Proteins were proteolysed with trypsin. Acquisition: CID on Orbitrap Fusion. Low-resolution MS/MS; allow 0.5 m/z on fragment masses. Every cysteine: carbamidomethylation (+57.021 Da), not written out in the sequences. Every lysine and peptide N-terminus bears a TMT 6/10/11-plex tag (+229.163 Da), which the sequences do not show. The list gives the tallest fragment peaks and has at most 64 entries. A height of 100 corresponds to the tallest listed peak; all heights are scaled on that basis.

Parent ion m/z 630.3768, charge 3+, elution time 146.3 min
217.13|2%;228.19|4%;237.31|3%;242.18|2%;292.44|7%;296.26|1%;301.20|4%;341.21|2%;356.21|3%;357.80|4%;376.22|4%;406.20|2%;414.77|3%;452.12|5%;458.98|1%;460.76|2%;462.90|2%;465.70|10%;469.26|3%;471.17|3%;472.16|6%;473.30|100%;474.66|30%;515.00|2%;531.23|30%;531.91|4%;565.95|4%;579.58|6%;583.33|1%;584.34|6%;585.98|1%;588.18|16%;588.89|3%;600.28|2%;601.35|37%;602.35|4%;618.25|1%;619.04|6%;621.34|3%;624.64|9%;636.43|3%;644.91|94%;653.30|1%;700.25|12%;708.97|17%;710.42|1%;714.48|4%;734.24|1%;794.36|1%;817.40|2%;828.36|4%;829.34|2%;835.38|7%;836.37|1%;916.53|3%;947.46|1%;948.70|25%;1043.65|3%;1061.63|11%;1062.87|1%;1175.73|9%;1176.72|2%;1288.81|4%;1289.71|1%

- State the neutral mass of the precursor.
  1888.109 Da, calculated as (m/z − 1.00728) × 3.

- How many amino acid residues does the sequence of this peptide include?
  12 residues long.

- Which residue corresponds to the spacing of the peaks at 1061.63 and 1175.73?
  The observed gap, 114.10, agrees with the residue mass of asparagine (N), 114.04.

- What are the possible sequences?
  EIFDTILNIQPK
Confidence: almost certain
Also possible: nothing close

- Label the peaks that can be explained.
  y2 = 473.30; b9++ = 644.91; y3 = 601.35; b7++ = 531.23; b6++ = 474.66; b10++ = 708.97; b8++ = 588.18; b7 = 1061.63; b6-H2O++ = 465.70; prec-H2O+++ = 624.64; b8 = 1175.73; b5 = 835.38; y3-NH3 = 584.34; b2 = 472.16; y4 = 714.48; y3++ = 301.20; y1 = 376.22; y3 isotope = 602.35; y4++ = 357.80; y5 = 828.36; b9 = 1288.81; b7-H2O = 1043.65; y2++ = 237.31; y5++ = 414.77; b5-H2O = 817.40; b8 isotope = 1176.72; y5 isotope = 829.34; b5 isotope = 836.37; b9 isotope = 1289.71